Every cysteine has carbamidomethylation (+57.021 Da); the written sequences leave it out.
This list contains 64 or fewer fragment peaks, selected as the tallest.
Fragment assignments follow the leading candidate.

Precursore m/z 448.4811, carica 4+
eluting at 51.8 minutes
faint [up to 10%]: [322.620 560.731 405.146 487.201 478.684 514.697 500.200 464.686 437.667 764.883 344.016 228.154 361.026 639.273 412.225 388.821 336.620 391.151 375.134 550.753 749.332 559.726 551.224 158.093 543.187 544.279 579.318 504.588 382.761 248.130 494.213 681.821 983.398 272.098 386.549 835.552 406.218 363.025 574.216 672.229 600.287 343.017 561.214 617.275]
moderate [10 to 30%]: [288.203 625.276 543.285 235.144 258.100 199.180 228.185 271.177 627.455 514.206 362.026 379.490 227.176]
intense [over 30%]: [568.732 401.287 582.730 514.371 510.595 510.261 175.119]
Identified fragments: 158.093 y_1-NH3, 175.119 y_1, 199.180 int(LL-CO), 227.176 int(LL), 235.144 a_2, 271.177 y_2-NH3, 288.203 y_2, 382.761 y_6^2+, 388.821 b_10^3+, 401.287 y_3, 405.146 b_7^2+, 478.684 b_8^2+, 510.261 y_13^3+, 510.595 y_13^3+ iso1, 514.206 b_9^2+, 514.371 y_4, 543.285 y_14^3+, 574.216 b_10-NH3^2+, 582.730 b_10^2+, 627.455 y_5, 639.273 b_11^2+, 672.229 b_6, 764.883 y_13^2+, 835.552 y_7
Sequences that fit:
  YVGGQEHFAHLLILR and a calcium ion in place of two protons (+37.947 Da), position not fixed by the fragments (90%)
Taxon: Homo sapiens; Measured neutral mass: 1789.895 Da

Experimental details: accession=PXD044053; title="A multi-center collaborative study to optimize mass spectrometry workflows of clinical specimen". Species: Homo sapiens. The proteins underwent trypsin digestion. These are HCD spectra.